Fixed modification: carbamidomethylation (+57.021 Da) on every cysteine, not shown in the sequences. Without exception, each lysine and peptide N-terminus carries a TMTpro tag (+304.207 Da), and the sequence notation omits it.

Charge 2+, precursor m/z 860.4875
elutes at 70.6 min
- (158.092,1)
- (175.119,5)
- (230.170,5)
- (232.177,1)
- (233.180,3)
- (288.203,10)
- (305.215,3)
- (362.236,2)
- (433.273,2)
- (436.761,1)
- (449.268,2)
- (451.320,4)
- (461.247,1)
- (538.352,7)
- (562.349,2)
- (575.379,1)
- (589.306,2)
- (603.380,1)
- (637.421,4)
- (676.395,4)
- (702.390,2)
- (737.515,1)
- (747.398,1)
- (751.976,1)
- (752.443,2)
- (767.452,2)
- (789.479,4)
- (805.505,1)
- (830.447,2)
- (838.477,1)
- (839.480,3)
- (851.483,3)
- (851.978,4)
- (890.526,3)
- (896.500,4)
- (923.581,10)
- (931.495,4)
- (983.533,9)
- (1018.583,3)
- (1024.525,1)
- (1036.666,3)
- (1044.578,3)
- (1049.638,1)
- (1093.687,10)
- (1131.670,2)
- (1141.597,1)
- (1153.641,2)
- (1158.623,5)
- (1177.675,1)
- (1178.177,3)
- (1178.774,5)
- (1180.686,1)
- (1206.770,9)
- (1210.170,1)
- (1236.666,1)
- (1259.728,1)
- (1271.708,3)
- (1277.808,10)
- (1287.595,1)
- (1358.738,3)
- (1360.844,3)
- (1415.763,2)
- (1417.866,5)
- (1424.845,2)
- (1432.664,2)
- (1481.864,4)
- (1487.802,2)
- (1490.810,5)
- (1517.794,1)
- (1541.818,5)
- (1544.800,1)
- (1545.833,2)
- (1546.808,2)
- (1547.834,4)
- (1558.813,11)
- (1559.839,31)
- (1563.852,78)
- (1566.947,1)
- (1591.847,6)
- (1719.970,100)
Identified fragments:
175.12	y1 +R
461.25	y4 +QAS
589.31	y5 +Q
702.39	y6 +L
830.45	y7 +Q
931.50	y8 +T
1044.58	y9 +L
1158.62	y10 +N
1271.71	y11 +L
1358.74	y12 +S
362.24	b1 +G
449.27	b2 +S
562.35	b3 +L
676.40	b4 +N
789.48	b5 +L
890.53	b6 +T
1018.58	b7 +Q
1131.67	b8 +L
1259.73	b9 +Q
158.09	y1-NH3
1141.60	y10-NH3
851.48	p-H2O++
851.98	p-NH3++
1719.97	p
305.22	intact tag
Leading candidate: GSLNLTQLQQASR, 90%
Mods: only the fixed ones
Elemental formula: C66[13C]7H127N21[15N]2O24
Monoisotopic mass: 1718.9600 Da
Precursor error: +0.3 ppm
Neutral mass: 1718.960 Da
Order taken from the database: Q10-S12

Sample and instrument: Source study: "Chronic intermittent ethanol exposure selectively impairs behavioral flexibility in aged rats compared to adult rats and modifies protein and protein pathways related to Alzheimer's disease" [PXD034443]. Organism(s): Rattus norvegicus. Digestion protease: trypsin. The experiment used Q Exactive HF as its mass spectrometer.